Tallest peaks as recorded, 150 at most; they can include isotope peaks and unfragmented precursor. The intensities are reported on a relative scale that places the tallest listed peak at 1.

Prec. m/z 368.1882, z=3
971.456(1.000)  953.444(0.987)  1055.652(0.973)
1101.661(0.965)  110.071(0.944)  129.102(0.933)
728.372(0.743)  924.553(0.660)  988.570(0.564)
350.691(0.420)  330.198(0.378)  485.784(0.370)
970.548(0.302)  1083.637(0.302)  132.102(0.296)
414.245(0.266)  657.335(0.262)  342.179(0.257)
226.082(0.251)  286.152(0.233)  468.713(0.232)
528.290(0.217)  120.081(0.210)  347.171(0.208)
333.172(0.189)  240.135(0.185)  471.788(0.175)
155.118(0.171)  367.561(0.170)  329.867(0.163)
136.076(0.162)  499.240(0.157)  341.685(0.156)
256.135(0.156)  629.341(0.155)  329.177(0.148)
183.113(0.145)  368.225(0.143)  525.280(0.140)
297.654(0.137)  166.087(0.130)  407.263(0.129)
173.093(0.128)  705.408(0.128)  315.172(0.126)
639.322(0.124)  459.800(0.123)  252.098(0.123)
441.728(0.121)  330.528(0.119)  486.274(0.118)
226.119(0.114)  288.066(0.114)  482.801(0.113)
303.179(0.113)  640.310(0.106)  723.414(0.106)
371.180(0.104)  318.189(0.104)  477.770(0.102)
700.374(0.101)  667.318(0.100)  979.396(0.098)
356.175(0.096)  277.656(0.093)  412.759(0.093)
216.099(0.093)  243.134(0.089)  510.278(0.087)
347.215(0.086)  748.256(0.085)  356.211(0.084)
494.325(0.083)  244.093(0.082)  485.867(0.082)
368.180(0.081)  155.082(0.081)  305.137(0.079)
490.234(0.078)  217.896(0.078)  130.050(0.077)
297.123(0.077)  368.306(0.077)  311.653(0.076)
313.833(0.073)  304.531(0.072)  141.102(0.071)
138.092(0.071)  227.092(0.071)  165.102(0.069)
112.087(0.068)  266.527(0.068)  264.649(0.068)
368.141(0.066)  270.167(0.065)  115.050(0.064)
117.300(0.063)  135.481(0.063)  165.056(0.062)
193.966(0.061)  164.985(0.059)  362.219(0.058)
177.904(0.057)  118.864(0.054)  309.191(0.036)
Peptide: REKNEAENL, probability 98%
Mods: none; Monoisotopic mass: 1101.5415 Da; Precursor mass error: +1.2 ppm; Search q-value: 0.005; From protein: Splicing factor, suppressor of white-apricot homolog (SFSWAP, Q12872); Protein positions: 173-181; Species: Homo sapiens; Precursor neutral mass: 1101.543 Da; Order taken from the database: R1-E2, E7-N8
Identified fragments: b8+ 971.456, b8-H2O+ 953.444, b6+ 728.372, y1+ 132.102, b3+ 414.245, b5+ 657.335, b2+ 286.152, b4+ 528.290, b4-NH3++ 256.135, a5+ 629.341, b5-H2O+ 639.322, b5-NH3+ 640.310, a6+ 700.374, b6-NH3++ 356.175, b4-H2O+ 510.278, Imm-R-NH3 112.087, b4++ 264.649

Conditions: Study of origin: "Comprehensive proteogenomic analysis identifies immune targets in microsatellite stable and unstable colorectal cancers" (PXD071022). The sample derives from Homo sapiens. HLA class I immunopeptidomics of primary colorectal tumours was combined with matched RNA-seq. The aim was to find tumour-associated and aberrantly expressed tumour-specific antigens, and to test whether microsatellite-stable tumours are antigen poor compared with microsatellite-unstable ones. Each tumour gave one immunoprecipitation, injected twice. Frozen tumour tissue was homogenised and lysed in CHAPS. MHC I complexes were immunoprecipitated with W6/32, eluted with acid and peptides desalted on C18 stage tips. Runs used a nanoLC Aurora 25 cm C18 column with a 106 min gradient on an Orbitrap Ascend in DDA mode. Sample details: material: primary tumor tissue (large intestine); clinical group: colorectal adenocarcinoma; extract: HLA class I peptides (W6/32 immunoprecipitation). Keep in mind that nobody digested this sample with a protease before measuring it. Instrument: Orbitrap Ascend.